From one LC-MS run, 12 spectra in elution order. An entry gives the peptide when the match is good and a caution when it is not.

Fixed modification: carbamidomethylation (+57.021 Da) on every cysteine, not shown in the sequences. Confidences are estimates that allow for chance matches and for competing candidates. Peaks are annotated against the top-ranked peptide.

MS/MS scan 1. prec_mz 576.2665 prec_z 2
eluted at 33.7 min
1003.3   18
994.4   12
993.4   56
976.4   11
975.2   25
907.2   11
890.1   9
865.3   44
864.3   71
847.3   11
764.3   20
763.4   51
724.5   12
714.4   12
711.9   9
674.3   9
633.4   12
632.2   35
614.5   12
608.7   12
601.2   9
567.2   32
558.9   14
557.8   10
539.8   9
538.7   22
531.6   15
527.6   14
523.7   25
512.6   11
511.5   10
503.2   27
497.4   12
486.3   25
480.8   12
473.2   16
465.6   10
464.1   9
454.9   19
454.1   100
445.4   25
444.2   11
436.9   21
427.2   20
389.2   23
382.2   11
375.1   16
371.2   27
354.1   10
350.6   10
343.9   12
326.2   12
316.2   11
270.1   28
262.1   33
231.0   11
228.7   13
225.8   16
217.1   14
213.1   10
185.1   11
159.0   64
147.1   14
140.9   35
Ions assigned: y1 at 147.1; y2 at 262.1; y3 at 375.1; y4 at 503.2; y5 at 632.2; y6 at 763.4; y6^2 at 382.2; y7 at 864.3; y8 at 993.4; b2 at 159.0; b4 at 389.2; y7-NH3 at 847.3; b2-H2O at 140.9; b3-H2O at 270.1; b4-H2O at 371.2; prec-H2O^2 at 567.2; y5+i at 633.4; y6+i at 764.3; y7+i at 865.3; y8+i at 994.4
Candidate sequences: {"GTETMEQIDK": "99%"}
PTMs: none | Molecular formula: C46H78N12O20S | Share of listed intensity explained: 48% | Source protein: Guanylate kinase (gmk, D6GR58) | Organism: Filifactor alocis

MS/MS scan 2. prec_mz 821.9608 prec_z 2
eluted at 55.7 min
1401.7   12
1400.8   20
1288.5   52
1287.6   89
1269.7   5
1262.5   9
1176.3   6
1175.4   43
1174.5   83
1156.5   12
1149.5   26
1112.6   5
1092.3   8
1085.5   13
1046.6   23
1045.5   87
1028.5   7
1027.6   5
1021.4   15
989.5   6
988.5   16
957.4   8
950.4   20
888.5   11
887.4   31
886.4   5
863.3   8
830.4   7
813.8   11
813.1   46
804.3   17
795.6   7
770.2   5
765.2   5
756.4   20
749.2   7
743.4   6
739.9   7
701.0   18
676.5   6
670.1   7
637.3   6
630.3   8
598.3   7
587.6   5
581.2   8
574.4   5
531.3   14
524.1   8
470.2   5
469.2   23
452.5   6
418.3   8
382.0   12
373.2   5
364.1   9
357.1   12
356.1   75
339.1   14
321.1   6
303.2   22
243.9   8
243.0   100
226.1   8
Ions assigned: y2 at 303.2; y3 at 418.3; y4 at 531.3; y5 at 630.3; y6 at 743.4; y7 at 830.4; y8 at 887.4; y9 at 988.5; y10 at 1045.5; y11 at 1174.5; y12 at 1287.6; y13 at 1400.8; y13^2 at 701.0; b2 at 243.0; b3 at 356.1; b4 at 469.2; b5 at 598.3; b7 at 756.4; b11 at 1112.6; y10-H2O at 1027.6; y10-NH3 at 1028.5; y11-H2O at 1156.5; y12-H2O at 1269.7; b2-NH3 at 226.1; b3-NH3 at 339.1; b5-NH3 at 581.2; b6-H2O at 637.3; prec-H2O^2 at 813.1; b3+i at 357.1; b4+i at 470.2; y8+i at 888.5; y9+i at 989.5; y10+i at 1046.6; y11+i at 1175.4; y12+i at 1288.5; y13+i at 1401.7
Candidate sequences: {"NQILEGTGSIVIDRK": "99%"}
PTMs: none | Molecular formula: C70H123N21O24 | Share of listed intensity explained: 78% | Source protein: Amidinotransferase family protein (HMPREF0389_00349, D6GRZ3) | Organism: Filifactor alocis

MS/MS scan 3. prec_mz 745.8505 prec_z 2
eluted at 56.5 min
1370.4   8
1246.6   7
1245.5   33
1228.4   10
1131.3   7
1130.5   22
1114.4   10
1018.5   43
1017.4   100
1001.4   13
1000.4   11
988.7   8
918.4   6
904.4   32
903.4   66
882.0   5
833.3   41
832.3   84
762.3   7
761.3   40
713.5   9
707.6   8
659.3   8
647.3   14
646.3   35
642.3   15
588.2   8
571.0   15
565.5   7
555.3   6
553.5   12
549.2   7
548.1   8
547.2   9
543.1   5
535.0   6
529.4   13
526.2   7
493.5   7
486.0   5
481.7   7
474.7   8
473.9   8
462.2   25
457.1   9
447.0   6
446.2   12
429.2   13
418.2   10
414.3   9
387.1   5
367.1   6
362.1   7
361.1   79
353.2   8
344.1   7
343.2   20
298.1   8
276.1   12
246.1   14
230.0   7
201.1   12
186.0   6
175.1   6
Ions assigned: y1 at 175.1; y2 at 276.1; y4 at 418.2; y5 at 547.2; y6 at 646.3; y7 at 761.3; y8 at 832.3; y9 at 903.4; y10 at 1017.4; y11 at 1130.5; y12 at 1245.5; b2 at 246.1; b3 at 361.1; b5 at 588.2; b6 at 659.3; y10-NH3 at 1000.4; y12-NH3 at 1228.4; b3-H2O at 343.2; b4-NH3 at 457.1; b6-NH3 at 642.3; a4 at 446.2; b3+i at 362.1; y6+i at 647.3; y7+i at 762.3; y8+i at 833.3; y9+i at 904.4; y10+i at 1018.5; y11+i at 1131.3; y12+i at 1246.6
Candidate sequences: {"MNDLNAADVEAATR": "99%"}
PTMs: none | Molecular formula: C59H99N19O24S | Share of listed intensity explained: 72% | Source protein: Large ribosomal subunit protein uL11 (rplK, D6GQ80) | Organism: Filifactor alocis

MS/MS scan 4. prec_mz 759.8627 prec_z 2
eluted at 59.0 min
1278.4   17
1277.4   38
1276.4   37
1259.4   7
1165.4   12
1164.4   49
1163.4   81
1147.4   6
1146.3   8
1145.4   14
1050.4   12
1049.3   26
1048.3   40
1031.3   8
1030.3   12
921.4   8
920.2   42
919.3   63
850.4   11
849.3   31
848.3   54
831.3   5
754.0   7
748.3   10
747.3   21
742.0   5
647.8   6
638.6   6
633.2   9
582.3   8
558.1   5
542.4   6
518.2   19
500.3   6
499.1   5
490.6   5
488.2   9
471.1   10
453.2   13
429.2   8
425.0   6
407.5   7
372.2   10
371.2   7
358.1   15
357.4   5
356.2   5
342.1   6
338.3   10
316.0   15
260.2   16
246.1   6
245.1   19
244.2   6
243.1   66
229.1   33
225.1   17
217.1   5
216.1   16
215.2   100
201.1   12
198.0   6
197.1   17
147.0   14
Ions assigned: y1 at 147.0; y2 at 260.2; y4 at 518.2; y5 at 633.2; y6 at 747.3; y7 at 848.3; y8 at 919.3; y9 at 1048.3; y10 at 1163.4; y11 at 1276.4; y11^2 at 638.6; b2 at 243.1; b3 at 356.2; b4 at 471.1; y3-H2O at 371.2; y3-NH3 at 372.2; y4-H2O at 500.3; y7-NH3 at 831.3; y9-H2O at 1030.3; y10-H2O at 1145.4; b2-H2O at 225.1; b3-H2O at 338.3; b4-H2O at 453.2; a2 at 215.2; b5-H2O or y10^2 at 582.3; y6+i at 748.3; y7+i at 849.3; y8+i at 920.2; y9-H2O+i at 1031.3; y9+i at 1049.3; y10-H2O+i at 1146.3; y10+i at 1164.4
Candidate sequences: {"EILDEATNDEELK": "99%"}
PTMs: none | Molecular formula: C63H103N15O28 | Share of listed intensity explained: 71% | Source protein: DNA-directed RNA polymerase subunit beta (rpoB, E8RK56) | Organism: Filifactor alocis

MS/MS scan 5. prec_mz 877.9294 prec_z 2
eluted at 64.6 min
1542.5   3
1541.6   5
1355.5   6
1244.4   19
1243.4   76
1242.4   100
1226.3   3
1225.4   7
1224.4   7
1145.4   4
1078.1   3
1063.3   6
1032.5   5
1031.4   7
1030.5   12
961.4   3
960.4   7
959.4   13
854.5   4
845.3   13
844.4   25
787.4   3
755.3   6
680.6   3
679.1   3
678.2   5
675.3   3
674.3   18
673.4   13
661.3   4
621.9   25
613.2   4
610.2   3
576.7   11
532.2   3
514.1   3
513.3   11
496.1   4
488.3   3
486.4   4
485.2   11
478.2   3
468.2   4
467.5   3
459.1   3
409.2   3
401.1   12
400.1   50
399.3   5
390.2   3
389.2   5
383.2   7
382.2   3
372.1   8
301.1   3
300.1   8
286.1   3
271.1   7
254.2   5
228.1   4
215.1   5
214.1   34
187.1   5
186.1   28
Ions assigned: y4 at 389.2; y5 at 488.3; y7 at 674.3; y8 at 787.4; y9 at 844.4; y10 at 959.4; y11 at 1030.5; y12 at 1145.4; y13 at 1242.4; y13^2 at 621.9; y16 at 1541.6; b2 at 214.1; b3 at 271.1; b4 at 400.1; b5 at 513.3; b6 at 610.2; y13-NH3 at 1225.4; b3-NH3 at 254.2; b4-H2O at 382.2; b4-NH3 at 383.2; b5-NH3 at 496.1; a2 at 186.1; a5 at 485.2; a4 or y4-NH3 at 372.1; b4+i at 401.1; b5+i at 514.1; y7+i at 675.3; y9+i at 845.3; y10+i at 960.4; y11+i at 1031.4; y13-NH3+i at 1226.3; y13+i at 1243.4; y16+i at 1542.5
Candidate sequences: {"NVGEIPDADGIGEVGNAK": "99%"}
PTMs: none | Molecular formula: C73H119N21O29 | Share of listed intensity explained: 76% | Source protein: Fe-S iron-sulfur cluster assembly protein, NifU family (nifU, D6GRD0) | Organism: Filifactor alocis

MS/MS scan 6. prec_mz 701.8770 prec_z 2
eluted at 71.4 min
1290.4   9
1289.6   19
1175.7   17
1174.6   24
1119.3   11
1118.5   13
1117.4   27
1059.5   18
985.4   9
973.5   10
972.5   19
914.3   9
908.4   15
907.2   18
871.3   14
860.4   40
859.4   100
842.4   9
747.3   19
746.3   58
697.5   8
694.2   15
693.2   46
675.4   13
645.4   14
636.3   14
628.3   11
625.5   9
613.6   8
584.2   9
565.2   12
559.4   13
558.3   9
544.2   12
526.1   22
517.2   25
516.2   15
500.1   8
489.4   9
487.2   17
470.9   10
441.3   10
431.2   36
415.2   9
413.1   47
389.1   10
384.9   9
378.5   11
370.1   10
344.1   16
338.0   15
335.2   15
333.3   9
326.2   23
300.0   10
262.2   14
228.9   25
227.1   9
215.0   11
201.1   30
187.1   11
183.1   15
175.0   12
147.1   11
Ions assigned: y1 at 147.1; y3 at 389.1; y4 at 517.2; y6 at 746.3; y7 at 859.4; y8 at 972.5; y9 at 1059.5; y10 at 1174.6; y11 at 1289.6; b2 at 228.9; b3 at 344.1; b4 at 431.2; b5 at 544.2; y4-NH3 at 500.1; y7-NH3 at 842.4; b4-H2O at 413.1; b5-H2O at 526.1; a2 at 201.1; a5 at 516.2; y5 or y11^2 at 645.4; prec-H2O^2 at 693.2; y6+i at 747.3; y7+i at 860.4; y8+i at 973.5; y10+i at 1175.7; y11+i at 1290.4
Candidate sequences: {"IDDSILTQQLEK": "99%"}
PTMs: none | Molecular formula: C60H103N15O23 | Share of listed intensity explained: 59% | Source protein: DNA-directed DNA polymerase (dnaX, D6GTJ7) | Organism: Filifactor alocis

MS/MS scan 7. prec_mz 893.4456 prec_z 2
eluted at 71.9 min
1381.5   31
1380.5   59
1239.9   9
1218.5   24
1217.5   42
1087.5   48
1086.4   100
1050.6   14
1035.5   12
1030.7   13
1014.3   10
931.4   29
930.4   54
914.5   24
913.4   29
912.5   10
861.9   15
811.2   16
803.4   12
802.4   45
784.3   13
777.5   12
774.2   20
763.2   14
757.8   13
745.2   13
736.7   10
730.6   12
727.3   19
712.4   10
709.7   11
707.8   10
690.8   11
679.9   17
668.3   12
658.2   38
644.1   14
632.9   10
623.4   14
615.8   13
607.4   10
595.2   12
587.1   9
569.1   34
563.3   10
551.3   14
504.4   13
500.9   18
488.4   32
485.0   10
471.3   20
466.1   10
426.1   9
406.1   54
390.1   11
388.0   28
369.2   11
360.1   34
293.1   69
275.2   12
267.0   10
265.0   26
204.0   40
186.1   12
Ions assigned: y2 at 204.0; y4 at 360.1; y7 at 658.2; y8 at 745.2; y9 at 802.4; y10 at 930.4; y12 at 1086.4; y13 at 1217.5; y14 at 1380.5; y14^2 at 690.8; b2 at 293.1; b3 at 406.1; b4 at 569.1; y2-H2O at 186.1; y8-H2O at 727.3; y9-H2O at 784.3; y10-NH3 at 913.4; b3-H2O at 388.0; a2 at 265.0; y9+i at 803.4; y10+i at 931.4; y12+i at 1087.5; y13+i at 1218.5; y14+i at 1381.5
Candidate sequences: {"EYIYMGVQGSGLQGVGK": "99%"}
PTMs: none | Molecular formula: C79H124N20O25S | Share of listed intensity explained: 62% | Source protein: Copper amine oxidase domain protein (HMPREF0389_00784, D6GQ09) | Organism: Filifactor alocis

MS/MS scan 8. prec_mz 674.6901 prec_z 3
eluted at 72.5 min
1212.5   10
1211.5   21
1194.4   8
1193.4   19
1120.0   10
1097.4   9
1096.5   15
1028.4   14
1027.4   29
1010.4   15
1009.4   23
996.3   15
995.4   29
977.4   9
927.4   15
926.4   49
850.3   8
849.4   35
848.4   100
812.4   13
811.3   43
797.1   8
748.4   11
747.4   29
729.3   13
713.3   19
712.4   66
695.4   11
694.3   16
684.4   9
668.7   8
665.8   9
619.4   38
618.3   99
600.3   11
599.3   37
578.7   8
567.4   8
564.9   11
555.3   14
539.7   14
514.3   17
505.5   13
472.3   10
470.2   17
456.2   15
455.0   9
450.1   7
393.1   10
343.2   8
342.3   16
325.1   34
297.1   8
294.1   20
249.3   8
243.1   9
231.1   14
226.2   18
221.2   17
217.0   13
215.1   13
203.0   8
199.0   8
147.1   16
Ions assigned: y1 at 147.1; y2 at 294.1; y3 at 393.1; y5 at 618.3; y6 at 747.4; y7 at 848.4; y8 at 995.4; y9 at 1096.5; y10 at 1211.5; b4 at 470.2; b5 at 599.3; b7 at 811.3; b8 at 926.4; b9 at 1027.4; b9^2 at 514.3; y6-H2O at 729.3; y8-H2O at 977.4; y9-H2O^2 at 539.7; b10-H2O^2 at 578.7; y12^2 or b6 at 712.4; prec-H2O^3 at 668.7; y5+i at 619.4; y6+i at 748.4; b7+i at 812.4; y7+i at 849.4; b8+i at 927.4; y8+i at 996.3; b9+i at 1028.4; y9+i at 1097.4; y10+i at 1212.5
Candidate sequences: {"KQNVELVDTFTEPQVFK": "99%"}
PTMs: none | Molecular formula: C92H144N22O29 | Share of listed intensity explained: 65% | Source protein: Cell division protein FtsZ (ftsZ, D6GRV7) | Organism: Filifactor alocis

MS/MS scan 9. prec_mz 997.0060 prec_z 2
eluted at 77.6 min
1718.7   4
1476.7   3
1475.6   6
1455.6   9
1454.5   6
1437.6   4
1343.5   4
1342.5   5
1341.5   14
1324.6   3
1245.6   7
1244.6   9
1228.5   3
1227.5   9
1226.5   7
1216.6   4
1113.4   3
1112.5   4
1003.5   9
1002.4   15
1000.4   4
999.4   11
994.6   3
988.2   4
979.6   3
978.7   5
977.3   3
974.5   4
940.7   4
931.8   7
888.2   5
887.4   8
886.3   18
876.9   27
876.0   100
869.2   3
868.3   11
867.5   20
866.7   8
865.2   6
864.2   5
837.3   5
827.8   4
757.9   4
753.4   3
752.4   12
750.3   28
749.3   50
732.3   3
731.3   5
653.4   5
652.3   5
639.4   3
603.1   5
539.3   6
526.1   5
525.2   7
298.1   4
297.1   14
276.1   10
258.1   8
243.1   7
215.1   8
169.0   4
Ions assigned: y2 at 276.1; y6 at 749.3; y7 at 886.3; y8 at 999.4; y9 at 1112.5; y11 at 1341.5; y12 at 1454.5; y15^2 at 876.0; b2 at 243.1; b5 at 539.3; b9 at 994.6; b11 at 1244.6; b13 at 1455.6; y2-H2O at 258.1; y6-H2O at 731.3; b11-NH3 at 1227.5; a2 at 215.1; a11 at 1216.6; y7+i at 887.4; y8+i at 1000.4; y9+i at 1113.4; b11-NH3+i at 1228.5; b11+i at 1245.6; y11+i at 1342.5
Candidate sequences: {"IEPAQLDNILHPNFDEK": "99%"}
PTMs: none | Molecular formula: C89H137N23O29 | Share of listed intensity explained: 52% | Source protein: Pyruvate, phosphate dikinase (ppdK, D6GPQ7) | Organism: Filifactor alocis

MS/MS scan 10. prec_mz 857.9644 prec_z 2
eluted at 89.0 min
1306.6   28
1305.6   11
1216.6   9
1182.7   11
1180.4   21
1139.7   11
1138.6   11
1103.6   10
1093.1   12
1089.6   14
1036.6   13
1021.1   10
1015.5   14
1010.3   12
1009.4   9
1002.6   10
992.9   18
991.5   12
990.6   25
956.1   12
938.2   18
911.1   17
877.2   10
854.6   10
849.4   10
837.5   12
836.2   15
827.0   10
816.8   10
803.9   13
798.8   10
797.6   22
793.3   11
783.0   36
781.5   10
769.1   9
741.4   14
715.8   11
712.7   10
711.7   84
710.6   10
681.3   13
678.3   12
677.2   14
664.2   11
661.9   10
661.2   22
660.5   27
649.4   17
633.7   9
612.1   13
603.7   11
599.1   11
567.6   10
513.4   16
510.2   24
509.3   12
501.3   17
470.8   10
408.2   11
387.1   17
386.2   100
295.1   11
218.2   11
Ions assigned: y2 at 218.2; y4 at 386.2; y11 at 1138.6; b11 at 1103.6; b12 at 1216.6; y4+i at 387.1
Candidate sequences: {"AGLGMM(ox)EGVLQLIPAAK": "65%", "AGLGM(ox)MEGVLQLIPAAK": "20%"}
The doubt is over which residue is modified.
Source protein: Uracil phosphoribosyltransferase (upp, D6GS77) | Organism: Filifactor alocis

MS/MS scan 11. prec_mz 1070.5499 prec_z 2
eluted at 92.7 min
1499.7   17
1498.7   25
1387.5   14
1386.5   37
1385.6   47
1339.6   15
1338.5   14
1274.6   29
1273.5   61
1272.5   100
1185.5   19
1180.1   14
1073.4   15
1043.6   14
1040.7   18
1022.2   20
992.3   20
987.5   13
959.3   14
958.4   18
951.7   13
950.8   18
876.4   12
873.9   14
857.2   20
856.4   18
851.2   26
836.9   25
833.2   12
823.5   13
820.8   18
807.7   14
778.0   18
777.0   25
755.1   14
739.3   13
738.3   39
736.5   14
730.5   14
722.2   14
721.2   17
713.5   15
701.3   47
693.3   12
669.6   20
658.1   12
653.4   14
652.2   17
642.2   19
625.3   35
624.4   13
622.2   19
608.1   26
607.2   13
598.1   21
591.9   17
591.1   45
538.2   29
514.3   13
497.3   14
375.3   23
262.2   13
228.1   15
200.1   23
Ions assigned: y4 at 538.2; y5 at 701.3; y8 at 958.4; y10 at 1185.5; y11 at 1272.5; y12 at 1385.6; y12^2 at 693.3; y13 at 1498.7; b2 at 228.1; b6 at 642.2; b6-NH3 at 625.3; b7-NH3 at 738.3; a2 at 200.1; b7-NH3+i at 739.3; y11+i at 1273.5; y12+i at 1386.5; y13+i at 1499.7
Candidate sequences: {"NLGDNQLISLNSGIYYLDK": "99%"}
PTMs: none | Molecular formula: C95H150N24O32 | Share of listed intensity explained: 41% | Source protein: Fusobacterium membrane protein (HMPREF0389_01382, D6GTE4) | Organism: Filifactor alocis

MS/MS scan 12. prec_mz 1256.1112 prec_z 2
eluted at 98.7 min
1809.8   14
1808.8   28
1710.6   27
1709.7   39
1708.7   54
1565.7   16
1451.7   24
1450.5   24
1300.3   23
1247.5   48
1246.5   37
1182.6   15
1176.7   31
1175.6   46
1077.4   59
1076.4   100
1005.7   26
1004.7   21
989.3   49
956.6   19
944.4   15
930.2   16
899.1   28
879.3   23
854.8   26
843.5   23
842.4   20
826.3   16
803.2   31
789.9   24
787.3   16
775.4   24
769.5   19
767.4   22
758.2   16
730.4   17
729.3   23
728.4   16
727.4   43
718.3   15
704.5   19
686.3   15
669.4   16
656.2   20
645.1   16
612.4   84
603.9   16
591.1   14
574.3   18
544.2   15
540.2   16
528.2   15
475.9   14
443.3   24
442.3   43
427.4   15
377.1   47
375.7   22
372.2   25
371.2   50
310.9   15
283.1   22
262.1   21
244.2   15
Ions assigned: y3 at 371.2; y4 at 442.3; y6 at 612.4; y7 at 727.4; y8 at 842.4; y9 at 989.3; y10 at 1076.4; y11 at 1175.6; y12 at 1246.5; y14 at 1450.5; y16^2 at 826.3; y17 at 1708.7; y17^2 at 854.8; y23^2 at 1182.6; b2 at 262.1; b3 at 377.1; b4 at 475.9; b5 at 591.1; b7 at 803.2; b2-H2O at 244.2; b5-NH3 at 574.3; b6-H2O at 686.3; b8-NH3 at 843.5; b9-NH3 at 930.2; a7 at 775.4; y7+i at 728.4; y10+i at 1077.4; y11+i at 1176.7; y14+i at 1451.7; y17+i at 1709.7
Candidate sequences: {"FNDVDLVGSNGFAVSFDDAVAPVR": "99%"}
PTMs: none | Molecular formula: C112H167N29O37 | Share of listed intensity explained: 59% | Source protein: Large ribosomal subunit protein uL10 (rplJ, D6GQ78) | Organism: Filifactor alocis

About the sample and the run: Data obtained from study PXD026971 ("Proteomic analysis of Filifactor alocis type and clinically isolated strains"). Derived from Filifactor alocis. Protease used: trypsin. Instrument = Orbitrap Fusion; fragmentation = HCD. Fragments were measured at unit resolution, so match them within 0.5 m/z.